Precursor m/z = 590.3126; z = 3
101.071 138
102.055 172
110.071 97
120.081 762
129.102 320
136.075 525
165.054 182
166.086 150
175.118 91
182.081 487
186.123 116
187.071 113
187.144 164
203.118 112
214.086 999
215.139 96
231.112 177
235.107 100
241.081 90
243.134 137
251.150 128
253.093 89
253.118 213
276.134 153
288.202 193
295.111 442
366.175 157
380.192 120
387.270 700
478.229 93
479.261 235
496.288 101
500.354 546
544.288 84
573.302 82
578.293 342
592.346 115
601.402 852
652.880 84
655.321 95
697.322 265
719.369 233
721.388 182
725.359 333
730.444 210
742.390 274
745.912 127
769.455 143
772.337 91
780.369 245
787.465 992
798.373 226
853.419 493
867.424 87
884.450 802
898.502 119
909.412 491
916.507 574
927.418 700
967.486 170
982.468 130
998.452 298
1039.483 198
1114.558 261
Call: TPHLEFQEGETIVLR
Estimated probability: 99%
Modifications: none
Monoisotopic mass: 1767.9155 Da
Explained intensity: 41%
Backbone bonds with an ion: 10 of 14
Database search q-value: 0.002
Measured neutral mass: 1767.916 Da
Stretches of unproven order: T1-E5
Marked peaks: 175.118: y1; 288.202: y2; 387.270: y3; 500.354: y4; 601.402: y5; 730.444: y6; 787.465: y7; 916.507: y8; 578.293: b5; 725.359: b6; 853.419: b7; 982.468: b8; 1039.483: b9; 769.455: y7-18; 898.502: y8-18; 380.192: int(HLE); 101.071: imm(Q); 102.055: imm(E); 110.071: imm(H); 120.081: imm(F)

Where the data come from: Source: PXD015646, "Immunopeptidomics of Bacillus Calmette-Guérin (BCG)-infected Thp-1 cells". The study looks for mycobacterial peptides presented by HLA molecules on THP-1 macrophages infected with BCG, to find new tuberculosis vaccine antigens. HLA class I (W6/32) peptides were eluted from infected cells under several conditions (live or heat-killed BCG, with or without IFN-gamma plus anti-IL10, harvested at 1 or 7 days). Each sample was split into two HPLC fraction pools. Sample details: organism: Homo sapiens infected with Mycobacterium bovis BCG; strain: THP-1; material: macrophage-like cells (PMA-differentiated); treatment: infection with BCG-GFP; extract: HLA class I-bound peptides (W6/32 immunoprecipitation); fraction: pooled odd HPLC fractions. Which protease was used? None; the peptides were measured undigested. Spectrometer: Orbitrap Fusion Lumos.